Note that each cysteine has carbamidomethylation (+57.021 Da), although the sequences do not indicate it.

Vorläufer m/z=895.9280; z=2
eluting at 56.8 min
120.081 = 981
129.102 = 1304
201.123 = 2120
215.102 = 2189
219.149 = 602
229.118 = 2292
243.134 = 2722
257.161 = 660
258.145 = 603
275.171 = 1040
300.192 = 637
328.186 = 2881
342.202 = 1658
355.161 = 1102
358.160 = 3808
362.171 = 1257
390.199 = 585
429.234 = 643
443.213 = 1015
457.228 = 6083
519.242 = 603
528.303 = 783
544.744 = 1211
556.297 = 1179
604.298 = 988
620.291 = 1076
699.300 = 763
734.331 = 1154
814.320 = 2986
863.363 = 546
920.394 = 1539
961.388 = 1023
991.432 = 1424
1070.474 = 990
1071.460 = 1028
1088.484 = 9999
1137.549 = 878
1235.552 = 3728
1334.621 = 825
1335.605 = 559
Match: VDIEVFPAGENTEDQK
Assignment confidence: almost certain, 99%
PTMs: none
Formula: C77H119N19O30
Calculated monoisotopic mass: 1789.8370 Da
Backbone bonds with an ion: 12 of 15
From protein: Leucine-rich repeat flightless-interacting protein 1 (LRRFIP1, Q32MZ4)
Taxon: Homo sapiens
Residues the ladder does not order: V1-D2, G9-E10, Q15-K16
Peak labels: immonium F (120.081) | y1-H2O (129.102) | internal DI-CO (201.123) | b2 (215.102) | internal DI (229.118) | internal IE (243.134) | y2-H2O (257.161) | y2-NH3 (258.145) | y2 (275.171) | a3 (300.192) | b3 (328.186) | internal IEV (342.202) | internal PAGE (355.161) | internal DIE (358.160) | y3 (390.199) | a4 (429.234) | b4 (457.228) | y4 (519.242) | a5 (528.303) | y10++ (544.744) | b5 (556.297) | y5 (620.291) | y6 (734.331) | y8 (920.394) | y9 (991.432) | y10-H2O (1070.474) | y10-NH3 (1071.460) | y10 (1088.484) | y11 (1235.552) | y12 (1334.621)

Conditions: Sample species: Homo sapiens. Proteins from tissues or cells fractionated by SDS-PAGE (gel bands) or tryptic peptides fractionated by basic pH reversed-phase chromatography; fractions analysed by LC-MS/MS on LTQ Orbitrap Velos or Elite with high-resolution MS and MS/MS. Recorded for this sample: clinical group: histologically normal; time: adult; material: B cells; extract: basic reversed-phase peptide fractionation; method: basic reversed-phase fractionation, LTQ Orbitrap Elite; fraction: 01. MS/MS fragmentation: HCD.